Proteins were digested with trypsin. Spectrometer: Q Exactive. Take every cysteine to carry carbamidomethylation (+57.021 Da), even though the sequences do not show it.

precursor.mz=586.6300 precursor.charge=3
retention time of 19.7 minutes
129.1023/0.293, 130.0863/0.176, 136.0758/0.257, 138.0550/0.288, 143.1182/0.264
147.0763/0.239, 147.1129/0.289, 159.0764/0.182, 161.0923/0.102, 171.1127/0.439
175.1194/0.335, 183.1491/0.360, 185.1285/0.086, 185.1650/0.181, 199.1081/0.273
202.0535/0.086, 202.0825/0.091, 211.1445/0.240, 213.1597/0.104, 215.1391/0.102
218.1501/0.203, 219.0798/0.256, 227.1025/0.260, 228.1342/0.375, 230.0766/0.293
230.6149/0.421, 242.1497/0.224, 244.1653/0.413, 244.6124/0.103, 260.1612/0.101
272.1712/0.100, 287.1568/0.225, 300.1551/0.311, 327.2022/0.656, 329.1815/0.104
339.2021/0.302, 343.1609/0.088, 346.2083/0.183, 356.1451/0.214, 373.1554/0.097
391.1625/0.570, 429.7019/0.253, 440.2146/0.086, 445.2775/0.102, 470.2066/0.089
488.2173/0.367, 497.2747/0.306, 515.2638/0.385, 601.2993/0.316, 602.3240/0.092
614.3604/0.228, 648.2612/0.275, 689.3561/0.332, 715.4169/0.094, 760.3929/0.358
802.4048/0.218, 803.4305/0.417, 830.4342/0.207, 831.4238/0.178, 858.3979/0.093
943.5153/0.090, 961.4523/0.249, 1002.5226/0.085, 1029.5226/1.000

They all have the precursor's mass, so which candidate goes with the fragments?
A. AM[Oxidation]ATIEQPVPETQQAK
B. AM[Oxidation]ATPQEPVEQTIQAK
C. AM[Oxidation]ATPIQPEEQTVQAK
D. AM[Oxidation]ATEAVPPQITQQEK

AM[Oxidation]ATPIQPEEQTVQAK, candidate C.

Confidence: almost certain
Interpreted peaks: 147.1129 y1, 218.1501 y2, 346.2083 y3, 445.2775 y4, 803.4305 y7, 1029.5226 y9, 515.2638 y9^2, 219.0798 b2, 391.1625 b4, 488.2173 b5, 601.2993 b6, 129.1023 y1-H2O, 130.0863 y1-NH3, 329.1815 y3-NH3, 373.1554 b4-H2O, 470.2066 b5-H2O, 339.2021 PIQ internal, 356.1451 PEE internal
Probably mixed in: NDLDTPQTIR (2+, m/z 586.80): 175.1194 y1, 230.0766 b2, 343.1609 b3, 614.3604 y5, 830.4342 y7, 943.5153 y8